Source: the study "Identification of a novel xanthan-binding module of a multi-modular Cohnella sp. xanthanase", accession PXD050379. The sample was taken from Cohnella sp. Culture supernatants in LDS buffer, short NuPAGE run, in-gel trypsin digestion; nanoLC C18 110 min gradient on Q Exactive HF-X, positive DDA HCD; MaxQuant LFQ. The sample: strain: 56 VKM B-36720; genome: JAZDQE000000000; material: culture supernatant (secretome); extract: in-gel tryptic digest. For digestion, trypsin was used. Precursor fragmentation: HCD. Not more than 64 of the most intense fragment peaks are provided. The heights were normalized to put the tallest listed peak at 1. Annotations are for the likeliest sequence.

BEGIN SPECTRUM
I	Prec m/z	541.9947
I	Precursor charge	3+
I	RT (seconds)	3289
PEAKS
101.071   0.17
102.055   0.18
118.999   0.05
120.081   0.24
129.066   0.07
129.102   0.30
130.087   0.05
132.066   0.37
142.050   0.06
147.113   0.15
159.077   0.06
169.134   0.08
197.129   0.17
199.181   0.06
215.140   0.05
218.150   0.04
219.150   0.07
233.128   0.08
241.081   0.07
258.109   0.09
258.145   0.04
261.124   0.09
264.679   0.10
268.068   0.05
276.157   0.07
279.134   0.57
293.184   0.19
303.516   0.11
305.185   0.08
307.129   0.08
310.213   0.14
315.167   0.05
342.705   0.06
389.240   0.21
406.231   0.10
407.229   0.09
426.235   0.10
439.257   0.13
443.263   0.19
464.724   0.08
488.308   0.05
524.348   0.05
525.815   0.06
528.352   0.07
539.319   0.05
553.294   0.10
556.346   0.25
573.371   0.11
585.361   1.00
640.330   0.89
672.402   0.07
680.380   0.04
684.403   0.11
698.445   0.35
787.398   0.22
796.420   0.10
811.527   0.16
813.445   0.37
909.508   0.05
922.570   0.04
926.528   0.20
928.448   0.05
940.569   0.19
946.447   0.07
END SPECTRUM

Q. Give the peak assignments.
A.
  147.113 y1
  276.157 y2
  389.240 y3
  488.308 y4
  585.361 y5
  293.184 y5++
  698.445 y6
  811.527 y7
  940.569 y8
  443.263 b4
  556.346 b5
  684.403 b6
  342.705 b6++
  813.445 b7
  407.229 b7++
  926.528 b8
  129.102 y1-H2O
  130.087 y1-NH3
  258.145 y2-H2O
  922.570 y8-H2O
  525.815 y9-H2O++
  426.235 b4-NH3
  539.319 b5-NH3
  796.420 b7-NH3
  909.508 b8-NH3
  528.352 a5
  169.134 internal-PV-CO
  197.129 internal-PV
  258.109 internal-QE
  310.213 internal-LPV
  315.167 internal-ISN
  439.257 internal-PVLE
  101.071 imm(Q)
  102.055 imm(E)

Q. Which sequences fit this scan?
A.
* KISNIQEILPVLEK - 0.99

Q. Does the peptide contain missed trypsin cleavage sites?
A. The enzyme failed to cut after K1, giving a count of 1.

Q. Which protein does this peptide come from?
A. Chaperonin GroEL (groEL, A0A3D9KFG5, Cohnella phaseoli), residues 224 to 237; it is shared, with other genes numbering 1.

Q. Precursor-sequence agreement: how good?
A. With a calculated m/z of 541.9942, the error comes to +1.0 ppm.

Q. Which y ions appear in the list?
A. y1, y2, y3, y4, y5, y6, y7 and y8.